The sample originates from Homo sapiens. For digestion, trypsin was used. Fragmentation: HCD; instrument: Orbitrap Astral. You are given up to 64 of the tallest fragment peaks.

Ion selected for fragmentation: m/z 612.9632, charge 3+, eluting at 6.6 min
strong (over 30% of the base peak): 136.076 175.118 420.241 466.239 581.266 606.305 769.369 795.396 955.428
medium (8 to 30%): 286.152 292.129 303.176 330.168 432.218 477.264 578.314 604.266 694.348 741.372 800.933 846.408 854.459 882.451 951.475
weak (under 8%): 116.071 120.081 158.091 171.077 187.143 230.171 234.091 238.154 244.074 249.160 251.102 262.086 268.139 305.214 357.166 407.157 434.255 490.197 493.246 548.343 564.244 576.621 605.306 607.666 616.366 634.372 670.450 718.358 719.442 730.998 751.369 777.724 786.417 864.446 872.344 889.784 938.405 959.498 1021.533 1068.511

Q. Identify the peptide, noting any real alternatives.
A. [TMTpro]-N[Deamidated]GEYLC[Carbamidomethyl]TLDYQR
Reliability: 99%

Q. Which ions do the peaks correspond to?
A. Y immonium at 136.076; y1-NH3 at 158.091; y1 at 175.118; internal-C[Carbamidomethyl]T-CO at 234.091; internal-C[Carbamidomethyl]T-H2O at 244.074; internal-C[Carbamidomethyl]T at 262.086; y2-NH3 at 286.152; internal-YQ at 292.129; y2 at 303.176; cleaved tag at 305.214; internal-TLD at 330.168; internal-DYQ at 407.157; b1 at 420.241; y3 at 466.239; b2 at 477.264; internal-C[Carbamidomethyl]TLD at 490.197; y4-NH3 at 564.244; a3 at 578.314; y4 at 581.266; b3 at 606.305; y5 at 694.348; a4 at 741.372; b4 at 769.369; y6 at 795.396; a5 at 854.459; b5-H2O at 864.446; b5 at 882.451; y7-NH3 at 938.405; y7 at 955.428; y8 at 1068.511

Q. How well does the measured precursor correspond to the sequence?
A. The expected m/z is 612.9634, making the error -0.4 ppm.

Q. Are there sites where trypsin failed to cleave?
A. Zero.

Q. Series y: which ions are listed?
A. y1, y2, y3, y4, y5, y6, y7 and y8.

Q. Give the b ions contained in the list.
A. b1, b2, b3, b4 and b5.